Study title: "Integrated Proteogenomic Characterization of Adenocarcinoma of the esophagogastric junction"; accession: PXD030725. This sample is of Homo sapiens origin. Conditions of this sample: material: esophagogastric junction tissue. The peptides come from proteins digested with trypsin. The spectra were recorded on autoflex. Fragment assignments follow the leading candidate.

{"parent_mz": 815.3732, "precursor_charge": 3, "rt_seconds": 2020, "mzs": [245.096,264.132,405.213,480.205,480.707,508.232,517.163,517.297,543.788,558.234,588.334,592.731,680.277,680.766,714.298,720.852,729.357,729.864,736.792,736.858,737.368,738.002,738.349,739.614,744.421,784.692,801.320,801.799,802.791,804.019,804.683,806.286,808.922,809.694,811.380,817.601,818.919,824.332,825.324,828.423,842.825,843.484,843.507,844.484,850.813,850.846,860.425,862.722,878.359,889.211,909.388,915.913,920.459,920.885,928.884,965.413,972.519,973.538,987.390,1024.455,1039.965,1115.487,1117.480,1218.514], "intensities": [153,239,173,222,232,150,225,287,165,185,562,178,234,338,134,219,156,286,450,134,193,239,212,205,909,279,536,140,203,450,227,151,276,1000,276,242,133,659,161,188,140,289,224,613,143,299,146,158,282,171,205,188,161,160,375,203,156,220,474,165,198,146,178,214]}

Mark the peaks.
precursor-NH3 3+ at 809.69, y7 at 744.42, b7 at 824.33, y5 at 588.33, b13 2+ at 801.32, b8 at 987.39, b12 2+ at 736.79, b16 2+ at 928.88, b14 2+ at 850.85, y8 at 843.48, y4 at 517.30, b4 at 517.16, y13-NH3 2+ at 720.85, y18 2+ at 1039.97, b9 2+ at 558.23, y10 2+ at 543.79, y16-NH3 2+ at 920.46, y13 2+ at 729.36, y9 at 972.52, y15 2+ at 860.43

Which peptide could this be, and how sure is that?
HIDC[Trioxidation]AHVYQNENEVGVAIQEK, fairly high

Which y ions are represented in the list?
y4, y5, y7, y8, y9, y10, y13, y15 and y18.

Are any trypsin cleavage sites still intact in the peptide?
Missed cleavages: none.

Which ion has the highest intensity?
The peak at m/z 809.694 is assigned to precursor-NH3 3+, which represents the whole peptide after loss of ammonia.

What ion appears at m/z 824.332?
At m/z 824.332: b7, corresponding to the first 7 residues (HIDCAHV), charge 1+.